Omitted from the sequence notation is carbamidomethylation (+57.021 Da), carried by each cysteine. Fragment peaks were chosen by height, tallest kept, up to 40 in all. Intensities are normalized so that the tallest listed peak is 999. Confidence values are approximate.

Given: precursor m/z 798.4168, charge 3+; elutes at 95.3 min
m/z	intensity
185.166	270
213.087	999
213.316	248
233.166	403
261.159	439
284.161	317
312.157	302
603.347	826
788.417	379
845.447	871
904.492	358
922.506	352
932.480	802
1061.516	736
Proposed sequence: FLVQGTLYPDVVESGGGAGTANIK
Probability: 0.90
Calculated mass: 2392.2274 Da; Precursor mass error: +0.5 ppm; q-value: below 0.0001; Observed mass: 2392.229 Da
Ion assignments: 213.087 (int. PD); 845.447 (y10); 603.347 (y6); 932.480 (y11); 1061.516 (y12); 261.159 (b2); 233.166 (a2); 788.417 (y9); 904.492 (b8-H2O); 922.506 (b8); 312.157 (int. PDV)

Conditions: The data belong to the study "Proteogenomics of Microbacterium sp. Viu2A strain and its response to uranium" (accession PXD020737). The sample is from Microbacterium sp. Sample details: strain: Viu2A. Cleavage enzyme: trypsin. Which instrument? Q Exactive HF.